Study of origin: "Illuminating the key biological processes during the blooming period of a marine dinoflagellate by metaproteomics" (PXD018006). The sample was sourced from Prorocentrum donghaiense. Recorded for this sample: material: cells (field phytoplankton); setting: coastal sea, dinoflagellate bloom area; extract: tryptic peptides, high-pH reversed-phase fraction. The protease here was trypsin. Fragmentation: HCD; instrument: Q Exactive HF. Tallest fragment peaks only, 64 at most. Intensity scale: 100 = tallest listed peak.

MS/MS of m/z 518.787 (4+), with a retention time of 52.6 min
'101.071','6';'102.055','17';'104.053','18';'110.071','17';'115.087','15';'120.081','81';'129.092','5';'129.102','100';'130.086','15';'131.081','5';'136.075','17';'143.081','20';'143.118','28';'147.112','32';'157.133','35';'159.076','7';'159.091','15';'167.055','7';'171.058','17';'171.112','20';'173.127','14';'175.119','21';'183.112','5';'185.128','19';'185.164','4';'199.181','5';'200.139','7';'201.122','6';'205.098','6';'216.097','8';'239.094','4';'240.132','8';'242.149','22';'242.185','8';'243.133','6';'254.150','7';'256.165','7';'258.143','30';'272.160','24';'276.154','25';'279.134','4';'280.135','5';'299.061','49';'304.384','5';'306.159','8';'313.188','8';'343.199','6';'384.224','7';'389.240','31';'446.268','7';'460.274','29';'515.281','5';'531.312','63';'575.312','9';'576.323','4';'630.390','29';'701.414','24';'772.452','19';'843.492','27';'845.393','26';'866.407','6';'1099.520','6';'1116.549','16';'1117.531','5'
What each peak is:
y1 +K: 147.11
y2 +E: 276.15
y3 +I: 389.24
y4 +A: 460.27
y5 +A: 531.31
y7 +AV: 701.41
y8 +A: 772.45
y9 +A: 843.49
b2 +LK: 242.19
b5 +SDA: 515.28
b5^2: 258.14
b8 +DTN: 845.39
b11 +ISA: 1116.55
y1-H2O: 129.10
y1-NH3: 130.09
b11-NH3: 1099.52
internal-AAV: 242.15
internal-ISA-H2O: 254.15
internal-AIA: 256.17
internal-ISA: 272.16
internal-AAAV: 313.19
internal-SAIA: 343.20
imm E: 102.06
ID: LKSDADTNISAIAAAVAAIEK
ID confidence: 99%
Mods: none
Chemical formula: C89H154N24O32
Calculated monoisotopic mass: 2071.1161 Da
Cleavages seen: 12 of 20
Source protein: Uncharacterized protein (PCOR1329_LOCUS46423, A0ABN9U9C6)
Neutral mass: 2071.119 Da
Order not fixed by the main ion series: L1-K2, S3-A5, D6-N8, I9-A11, A15-V16